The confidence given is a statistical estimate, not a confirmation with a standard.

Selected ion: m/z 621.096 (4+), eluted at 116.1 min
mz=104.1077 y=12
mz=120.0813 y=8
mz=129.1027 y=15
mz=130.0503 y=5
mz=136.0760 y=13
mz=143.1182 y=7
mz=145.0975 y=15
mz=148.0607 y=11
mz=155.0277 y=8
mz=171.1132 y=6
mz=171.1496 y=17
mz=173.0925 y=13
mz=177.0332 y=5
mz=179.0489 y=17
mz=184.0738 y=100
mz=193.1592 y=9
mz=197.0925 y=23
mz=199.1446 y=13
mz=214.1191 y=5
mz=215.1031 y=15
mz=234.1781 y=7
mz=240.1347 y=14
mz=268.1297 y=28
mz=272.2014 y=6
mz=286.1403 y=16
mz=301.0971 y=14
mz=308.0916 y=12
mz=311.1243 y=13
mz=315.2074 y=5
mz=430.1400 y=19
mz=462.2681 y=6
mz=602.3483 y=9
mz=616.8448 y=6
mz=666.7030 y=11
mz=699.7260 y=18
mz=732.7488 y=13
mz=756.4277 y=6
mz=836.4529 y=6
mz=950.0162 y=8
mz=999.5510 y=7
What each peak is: 268.1297 [b3-H2O], 197.0925 [b2-H2O], 699.7260 [y18^3+], 286.1403 [b3], 215.1031 [b2], 732.7488 [y19^3+], 136.0760 [Y immonium], 311.1243 [y2], 148.0607 [y1], 666.7030 [y17^3+], 950.0162 [y16^2+], 999.5510 [y17^2+], 836.4529 [y14^2+], 756.4277 [y20^3+], 616.8448 [prec-NH3^4+], 130.0503 [y1-H2O]
Leading candidate: (ac)-ATAVVVNIGKKLYEGKTKEVYE (confidence 0.90)
Modified residues: acetylation on the N-terminus
Chemical formula: C113H185N27O35
Protein match: Bifunctional phosphoribosylaminoimidazole carboxylase/phosphoribosylaminoimidazole succinocarboxamide synthetase (Paics, Q9DCL9)
Organism: Mus musculus
Order not fixed by the main ion series: A1-T2, N7-I8, G9-V20

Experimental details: This one is from Mus musculus. Sample details: material: liver; strain: C57BL/KS; genotype: Lepr db/+; health: lean control; time: age 15 weeks. Digestion: none; peptides measured without protease treatment. Frag. method: HCD.